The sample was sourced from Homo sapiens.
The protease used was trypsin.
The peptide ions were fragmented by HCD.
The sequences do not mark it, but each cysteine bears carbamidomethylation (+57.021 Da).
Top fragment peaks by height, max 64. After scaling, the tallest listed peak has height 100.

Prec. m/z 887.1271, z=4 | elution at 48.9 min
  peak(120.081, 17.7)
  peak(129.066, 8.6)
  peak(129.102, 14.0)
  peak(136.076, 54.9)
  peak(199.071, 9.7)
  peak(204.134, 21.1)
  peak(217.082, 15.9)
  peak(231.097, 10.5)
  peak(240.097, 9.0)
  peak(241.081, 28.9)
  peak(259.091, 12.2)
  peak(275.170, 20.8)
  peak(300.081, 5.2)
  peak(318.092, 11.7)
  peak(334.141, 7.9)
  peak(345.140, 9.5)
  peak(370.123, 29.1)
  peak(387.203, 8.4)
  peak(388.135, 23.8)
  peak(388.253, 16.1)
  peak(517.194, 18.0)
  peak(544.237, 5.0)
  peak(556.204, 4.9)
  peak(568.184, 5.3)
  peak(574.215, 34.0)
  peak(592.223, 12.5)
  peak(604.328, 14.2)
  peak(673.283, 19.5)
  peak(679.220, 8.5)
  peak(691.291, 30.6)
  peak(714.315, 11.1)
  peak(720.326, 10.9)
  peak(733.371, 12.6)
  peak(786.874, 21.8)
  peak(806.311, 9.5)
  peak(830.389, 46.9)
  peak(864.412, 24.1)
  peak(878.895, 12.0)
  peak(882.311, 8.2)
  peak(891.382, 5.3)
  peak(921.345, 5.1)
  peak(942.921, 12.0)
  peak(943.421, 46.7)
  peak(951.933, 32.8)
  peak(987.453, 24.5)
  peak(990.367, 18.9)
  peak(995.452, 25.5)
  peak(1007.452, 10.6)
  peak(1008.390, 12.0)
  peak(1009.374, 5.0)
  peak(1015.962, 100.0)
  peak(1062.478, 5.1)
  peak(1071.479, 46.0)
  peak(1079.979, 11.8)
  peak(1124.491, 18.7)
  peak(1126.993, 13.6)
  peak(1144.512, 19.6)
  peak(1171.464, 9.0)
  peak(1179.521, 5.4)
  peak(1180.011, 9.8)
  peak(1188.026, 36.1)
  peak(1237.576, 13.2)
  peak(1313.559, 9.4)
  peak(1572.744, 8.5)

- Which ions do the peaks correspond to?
    204.134 y2
  275.170 y3
  388.253 y4
  604.328 y6
  733.371 y7
  864.412 y8
  995.452 y9
  1124.491 y10
  1237.576 y11
  1572.744 y14
  786.874 y14^2+
  830.389 y15^2+
  951.933 y17^2+
  987.453 y18^2+
  1015.962 y19^2+
  1079.979 y20^2+
  720.326 y20^3+
  1144.512 y21^2+
  1188.026 y22^2+
  259.091 b2
  388.135 b3
  592.223 b5
  691.291 b6
  806.311 b7
  921.345 b8
  1008.390 b9
  129.102 y1-H2O
  878.895 y16-H2O^2+
  942.921 y17-H2O^2+
  943.421 y17-NH3^2+
  1007.452 y19-NH3^2+
  1071.479 y20-NH3^2+
  1179.521 y22-NH3^2+
  241.081 b2-H2O
  370.123 b3-H2O
  517.194 b4-H2O
  574.215 b5-H2O
  673.283 b6-H2O
  990.367 b9-H2O
  231.097 a2
  129.066 int GA
  199.071 int SE-H2O
  217.082 int SE
  300.081 int DDS-H2O
  318.092 int DDS
  334.141 int EFG
  345.140 int SEQ
  120.081 imm. F
  136.076 imm. Y

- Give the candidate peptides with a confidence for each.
  * EEEFGVDDSYSEQGAQDSPTHLEMMESELAGK, probability 0.99

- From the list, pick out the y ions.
  y2, y3, y4, y6, y7, y8, y9, y10, y11, y14, y15, y17, y18, y19, y20, y21 and y22.

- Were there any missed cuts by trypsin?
  Zero missed sites.

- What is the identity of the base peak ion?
  Peak at m/z 1015.962, assigned y19^2+: the last 19 residues (GAQDSPTHLEMMESELAGK), charge 2+.

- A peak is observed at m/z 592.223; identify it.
  For m/z 592.223, the assignment is b5: the first 5 residues (EEEFG), charge 1+.